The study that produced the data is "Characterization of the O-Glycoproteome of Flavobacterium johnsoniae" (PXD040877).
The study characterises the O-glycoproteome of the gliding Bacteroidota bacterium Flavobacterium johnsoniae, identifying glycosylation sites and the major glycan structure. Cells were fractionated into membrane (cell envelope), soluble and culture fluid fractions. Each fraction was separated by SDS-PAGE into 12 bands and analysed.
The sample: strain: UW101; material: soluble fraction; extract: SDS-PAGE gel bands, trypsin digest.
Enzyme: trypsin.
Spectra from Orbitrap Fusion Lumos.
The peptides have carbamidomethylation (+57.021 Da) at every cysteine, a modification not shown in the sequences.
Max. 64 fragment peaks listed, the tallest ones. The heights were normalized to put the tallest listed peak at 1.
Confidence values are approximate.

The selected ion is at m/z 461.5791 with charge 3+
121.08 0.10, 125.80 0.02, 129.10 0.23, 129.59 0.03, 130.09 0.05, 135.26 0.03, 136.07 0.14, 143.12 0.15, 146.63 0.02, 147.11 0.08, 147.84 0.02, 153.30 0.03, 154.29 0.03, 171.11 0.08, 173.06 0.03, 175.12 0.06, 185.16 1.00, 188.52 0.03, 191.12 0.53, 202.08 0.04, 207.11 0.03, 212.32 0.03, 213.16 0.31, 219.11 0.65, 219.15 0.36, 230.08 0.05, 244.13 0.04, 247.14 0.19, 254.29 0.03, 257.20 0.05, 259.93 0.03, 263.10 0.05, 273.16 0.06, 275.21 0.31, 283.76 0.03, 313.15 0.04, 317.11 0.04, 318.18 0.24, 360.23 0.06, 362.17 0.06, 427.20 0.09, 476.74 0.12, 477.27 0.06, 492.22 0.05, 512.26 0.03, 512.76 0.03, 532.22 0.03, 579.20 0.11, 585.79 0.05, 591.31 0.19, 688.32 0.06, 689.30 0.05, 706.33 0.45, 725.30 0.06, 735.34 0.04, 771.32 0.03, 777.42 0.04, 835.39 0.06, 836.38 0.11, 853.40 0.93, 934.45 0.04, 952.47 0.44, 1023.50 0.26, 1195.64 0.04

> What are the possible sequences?
IVFAVFDNSDKK, 99%

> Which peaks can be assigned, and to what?
129.10 y1-H2O; 129.59 y2-NH3 2+; 130.09 y1-NH3; 143.12 AV-CO internal; 147.11 y1; 171.11 AV internal; 185.16 a2; 191.12 FA-CO internal; 202.08 NS internal; 213.16 b2; 219.11 FA internal; 219.15 VF-CO internal; 230.08 DN internal; 244.13 DK internal; 247.14 VF internal; 257.20 y2-H2O; 263.10 FD internal; 275.21 y2; 317.11 DNS internal; 318.18 VFA internal; 360.23 b3; 362.17 VFD internal; 427.20 y7 2+; 476.74 y8 2+; 477.27 y4; 512.26 y9 2+; 512.76 y9 2+ 13C; 585.79 y10 2+; 591.31 y5; 688.32 y6-H2O; 689.30 y6-NH3; 706.33 y6; 835.39 y7-H2O; 836.38 y7-NH3; 853.40 y7; 934.45 y8-H2O; 952.47 y8; 1023.50 y9

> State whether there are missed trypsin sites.
1, after K11.

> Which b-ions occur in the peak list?
b2 and b3.

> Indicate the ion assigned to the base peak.
The ion at m/z 185.16 is a2, corresponding to the first 2 residues (IV), charge 1+, minus CO.